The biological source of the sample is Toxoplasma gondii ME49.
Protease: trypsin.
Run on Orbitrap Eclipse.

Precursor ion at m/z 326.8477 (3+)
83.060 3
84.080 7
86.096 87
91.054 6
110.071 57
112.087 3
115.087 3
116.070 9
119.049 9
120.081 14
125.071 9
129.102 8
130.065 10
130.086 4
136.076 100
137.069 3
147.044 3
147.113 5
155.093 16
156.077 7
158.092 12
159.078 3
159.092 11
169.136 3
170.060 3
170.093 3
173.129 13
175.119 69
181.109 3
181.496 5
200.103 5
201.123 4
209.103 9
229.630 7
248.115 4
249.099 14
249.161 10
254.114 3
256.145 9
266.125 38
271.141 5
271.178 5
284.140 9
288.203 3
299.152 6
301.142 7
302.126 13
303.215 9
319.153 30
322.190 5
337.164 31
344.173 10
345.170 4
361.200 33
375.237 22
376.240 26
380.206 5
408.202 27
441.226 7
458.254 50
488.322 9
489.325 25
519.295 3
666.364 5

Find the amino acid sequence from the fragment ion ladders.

The precursor ion at m/z 326.8477 carries charge 3+, so its neutral mass is 977.521 Da.

y-ion series, C-terminus onward, starting at 19.018 (water plus a proton):
y1 175.119: +156.101 = R
y2 361.200: +186.081 = W
y3 458.254: +97.054 = P
From the final y ion to the whole peptide (MH+): 520.27 = a gap, left open

b ions read from the N-terminal end; the starting point is a proton (1.007):
b2 266.125: +265.118 = tentatively H + Q, order unknown
b3 337.164: +71.039 = A
b4 408.202: +71.038 = A

Across the two ladders, b 408.202 to the complement of y 458.254: 113.08 = L/I

Putting the steps together: {265.118}AALPWR. This is not a full sequence. Read L as L or I.

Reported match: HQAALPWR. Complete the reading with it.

- HQ: calculated 265.117, observed 265.118
Calculated mass 977.520 Da; observed 977.521 Da.

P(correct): 99%
Peak identities: 86.096 is L/I immonium, 110.071 is H immonium, 112.087 is R-NH3 immonium, 158.092 is y_1-NH3, 159.092 is W immonium, 175.119 is y_1, 200.103 is int(QA), 229.630 is y_3++, 248.115 is b_2-H2O, 249.099 is b_2-NH3, 256.145 is int(PW-CO), 266.125 is b_2, 271.141 is int(QAA), 284.140 is int(PW), 319.153 is b_3-H2O, 337.164 is b_3, 344.173 is y_2-NH3, 361.200 is y_2, 380.206 is a_4, 408.202 is b_4, 441.226 is y_3-NH3, 458.254 is y_3